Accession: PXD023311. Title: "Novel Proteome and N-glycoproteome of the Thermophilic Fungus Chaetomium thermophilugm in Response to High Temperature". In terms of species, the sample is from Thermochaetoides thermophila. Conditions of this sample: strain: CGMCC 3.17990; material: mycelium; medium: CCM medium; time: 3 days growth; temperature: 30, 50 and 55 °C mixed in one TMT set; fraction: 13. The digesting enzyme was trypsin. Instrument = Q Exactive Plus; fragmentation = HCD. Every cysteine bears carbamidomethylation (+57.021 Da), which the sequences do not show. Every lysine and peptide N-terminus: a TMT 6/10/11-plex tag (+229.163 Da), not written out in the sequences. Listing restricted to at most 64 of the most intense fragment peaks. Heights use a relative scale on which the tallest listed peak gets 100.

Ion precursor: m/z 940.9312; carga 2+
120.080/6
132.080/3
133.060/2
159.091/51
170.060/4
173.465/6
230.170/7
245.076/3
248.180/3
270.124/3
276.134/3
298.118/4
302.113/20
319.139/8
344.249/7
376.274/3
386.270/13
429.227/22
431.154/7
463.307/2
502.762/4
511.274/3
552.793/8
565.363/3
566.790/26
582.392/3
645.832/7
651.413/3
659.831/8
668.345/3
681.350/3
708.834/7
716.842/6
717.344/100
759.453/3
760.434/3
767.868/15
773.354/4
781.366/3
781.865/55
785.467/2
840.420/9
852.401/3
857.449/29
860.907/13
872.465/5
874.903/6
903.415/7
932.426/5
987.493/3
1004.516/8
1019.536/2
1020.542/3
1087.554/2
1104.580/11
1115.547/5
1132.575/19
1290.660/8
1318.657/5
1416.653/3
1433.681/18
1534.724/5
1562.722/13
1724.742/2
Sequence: RPVCDFQWDEWGG
Estimated confidence: 0.99
Not ruled out: n/a
Calculated mass: 1879.8515 Da; Precursor mass error: -1.9 ppm; Matched intensity: 77%; Backbone bonds with an ion: 10 of 12; Source protein: Trehalase (CTHT_0056580, G0SCB0); Taxon: Chaetomium thermophilum; Cleavage: one end was not made by the enzyme; Stretches of unproven order: P2-V3, C4-D5
Fragment ions: 717.34: b(9)^2+ | 781.87: b(10)^2+ | 159.09: W immonium | 857.45: b(5) | 566.79: b(7)^2+ | 302.11: int WD | 1132.58: b(7) | 1433.68: b(9) | 386.27: b(1) | 1562.72: b(10) | 1104.58: a(7) | 840.42: b(5)-NH3 | 319.14: y(3) | 1290.66: a(8) | 1004.52: b(6) | 659.83: b(8)^2+ | 431.15: int WDE | 230.17: whole tag | 708.83: b(9)-NH3^2+ | 903.42: b(12)^2+ | 120.08: F immonium | 874.90: b(11)^2+ | 1534.72: a(10) | 1115.55: b(7)-NH3 | 1318.66: b(8) | 932.43: p-NH3^2+ | 773.35: b(10)-NH3^2+ | 502.76: b(6)^2+ | 245.08: int DE | 1416.65: b(9)-NH3 | 987.49: b(6)-NH3 | 582.39: b(3) | 565.36: b(3)-NH3 | 276.13: int FQ | 133.06: y(2)